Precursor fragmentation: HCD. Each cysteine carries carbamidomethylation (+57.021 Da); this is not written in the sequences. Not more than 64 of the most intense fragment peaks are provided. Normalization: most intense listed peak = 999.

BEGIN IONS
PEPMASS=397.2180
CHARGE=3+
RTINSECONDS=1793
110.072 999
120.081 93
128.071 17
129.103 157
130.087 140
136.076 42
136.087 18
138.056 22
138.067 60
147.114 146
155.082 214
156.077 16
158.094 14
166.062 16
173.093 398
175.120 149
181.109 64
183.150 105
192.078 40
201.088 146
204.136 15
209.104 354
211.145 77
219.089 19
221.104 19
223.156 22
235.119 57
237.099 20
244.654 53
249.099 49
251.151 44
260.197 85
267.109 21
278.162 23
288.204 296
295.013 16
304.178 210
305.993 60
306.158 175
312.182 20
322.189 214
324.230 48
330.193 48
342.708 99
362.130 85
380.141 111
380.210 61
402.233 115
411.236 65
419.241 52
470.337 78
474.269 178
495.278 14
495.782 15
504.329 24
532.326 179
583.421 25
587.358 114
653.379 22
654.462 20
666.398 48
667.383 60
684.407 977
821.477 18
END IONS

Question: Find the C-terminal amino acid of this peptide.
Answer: That is arginine (R).

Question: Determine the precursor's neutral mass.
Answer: Subtract 1.00728 from the m/z and multiply the result by 3: 1188.632 Da.

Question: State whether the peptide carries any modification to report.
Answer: The answer is no.

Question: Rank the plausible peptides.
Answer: AEPAHPLGELR
Estimated confidence: 0.99

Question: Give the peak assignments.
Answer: 175.120 is y1; 288.204 is y2; 474.269 is y4; 587.358 is y5; 684.407 is y6; 342.708 is y6(2+); 821.477 is y7; 411.236 is y7(2+); 495.278 is y9(2+); 201.088 is b2; 158.094 is y1-NH3; 666.398 is y6-H2O; 667.383 is y6-NH3; 402.233 is y7-H2O(2+); 173.093 is a2; 181.109 is int(AH-CO); 183.150 is int(PL-CO); 209.104 is int(AH); 211.145 is int(PL); 235.119 is int(HP); 306.158 is int(PAH); 419.241 is int(AHPL); 110.072 is imm H; 495.782 is y9(2+) M+1